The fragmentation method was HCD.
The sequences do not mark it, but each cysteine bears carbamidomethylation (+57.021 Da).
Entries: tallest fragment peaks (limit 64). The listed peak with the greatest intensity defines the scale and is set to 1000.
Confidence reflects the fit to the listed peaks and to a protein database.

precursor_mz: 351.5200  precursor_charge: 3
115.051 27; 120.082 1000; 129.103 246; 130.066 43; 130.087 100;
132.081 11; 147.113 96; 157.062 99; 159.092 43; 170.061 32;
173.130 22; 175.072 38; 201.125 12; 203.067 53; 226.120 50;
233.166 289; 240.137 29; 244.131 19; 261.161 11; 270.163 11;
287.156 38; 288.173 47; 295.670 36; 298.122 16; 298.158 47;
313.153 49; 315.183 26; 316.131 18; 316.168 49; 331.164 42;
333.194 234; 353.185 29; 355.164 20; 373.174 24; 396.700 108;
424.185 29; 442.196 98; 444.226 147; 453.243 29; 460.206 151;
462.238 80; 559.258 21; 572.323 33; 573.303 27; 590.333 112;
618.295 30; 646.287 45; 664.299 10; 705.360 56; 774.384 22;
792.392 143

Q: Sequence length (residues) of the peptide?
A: 8 residues in total.

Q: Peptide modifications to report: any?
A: No modifications to list.

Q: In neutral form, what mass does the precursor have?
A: 1051.538 Da, obtained as 3 × (m/z − 1.00728).

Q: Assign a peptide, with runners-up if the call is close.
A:
1) FISDKEWK (0.99)

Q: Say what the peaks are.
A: 120.082 (imm(F)), 233.166 (a2+), 129.103 (y1-H2O+), 333.194 (y2+), 460.206 (int(SDKE)), 444.226 (y3-H2O+), 792.392 (y6+), 590.333 (y4+), 396.700 (y6++), 130.087 (y1-NH3+), 147.113 (y1+), 462.238 (y3+), 705.360 (y5+), 203.067 (int(SD)), 316.168 (y2-NH3+), 313.153 (int(SDK-H2O)), 159.092 (imm(W)), 331.164 (int(SDK)), 287.156 (b5-H2O++), 175.072 (int(SD-CO)), 295.670 (y4++), 572.323 (y4-H2O+), 453.243 (y7++), 353.185 (y5++), 573.303 (b5-H2O+), 315.183 (y2-H2O+), 373.174 (int(DKE)), 173.130 (int(IS-CO)), 774.384 (y6-H2O+), 559.258 (int(DKEW)), 355.164 (int(DKE-H2O)), 244.131 (int(DK)), 316.131 (int(EW)), 298.122 (int(EW-H2O)), 201.125 (int(IS)), 261.161 (b2+)

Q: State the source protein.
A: Thioredoxin-related transmembrane protein 1 (TMX1, Q9H3N1), residues 126 to 133.

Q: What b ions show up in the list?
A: b2.